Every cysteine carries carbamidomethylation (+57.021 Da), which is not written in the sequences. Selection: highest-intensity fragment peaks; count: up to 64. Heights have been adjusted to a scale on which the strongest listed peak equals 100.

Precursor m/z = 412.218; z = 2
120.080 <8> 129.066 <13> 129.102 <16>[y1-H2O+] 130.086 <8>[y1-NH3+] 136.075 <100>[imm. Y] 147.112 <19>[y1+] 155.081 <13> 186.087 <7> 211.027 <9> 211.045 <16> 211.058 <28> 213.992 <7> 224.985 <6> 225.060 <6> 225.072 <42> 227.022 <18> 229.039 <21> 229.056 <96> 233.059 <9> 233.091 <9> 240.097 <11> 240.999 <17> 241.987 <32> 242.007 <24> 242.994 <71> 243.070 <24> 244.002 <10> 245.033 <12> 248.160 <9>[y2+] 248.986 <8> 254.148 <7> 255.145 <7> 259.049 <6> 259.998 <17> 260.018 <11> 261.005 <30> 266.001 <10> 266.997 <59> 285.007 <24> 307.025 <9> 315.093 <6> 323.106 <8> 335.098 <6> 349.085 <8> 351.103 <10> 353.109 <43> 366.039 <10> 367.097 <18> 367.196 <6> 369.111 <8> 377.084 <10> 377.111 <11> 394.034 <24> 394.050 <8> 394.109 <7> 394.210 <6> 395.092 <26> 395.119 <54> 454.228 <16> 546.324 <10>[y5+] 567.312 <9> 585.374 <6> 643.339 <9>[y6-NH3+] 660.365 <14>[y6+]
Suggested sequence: YNANLTK (confidence 90%)
Formula: C36H58N10O12; Monoisotopic mass: 822.4236 Da; Explained intensity: 16%; Protein match: Inhibitor of nuclear factor kappa-B kinase subunit alpha (CHUK, O15111)

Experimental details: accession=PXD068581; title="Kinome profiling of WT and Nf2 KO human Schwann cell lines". The sample originates from Homo sapiens. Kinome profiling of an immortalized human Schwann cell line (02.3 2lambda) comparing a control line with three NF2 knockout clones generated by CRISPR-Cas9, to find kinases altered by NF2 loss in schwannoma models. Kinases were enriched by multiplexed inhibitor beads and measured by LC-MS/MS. Cell lysates (1 mg protein) enriched on multiplexed kinase inhibitor beads (MIB), eluted, reduced, alkylated, trypsin digested, desalted; nanoLC C18 120-min gradient, Orbitrap data-dependent HCD MS/MS. Protease for the digest: trypsin. Instrument: Q Exactive HF; fragmentation: HCD.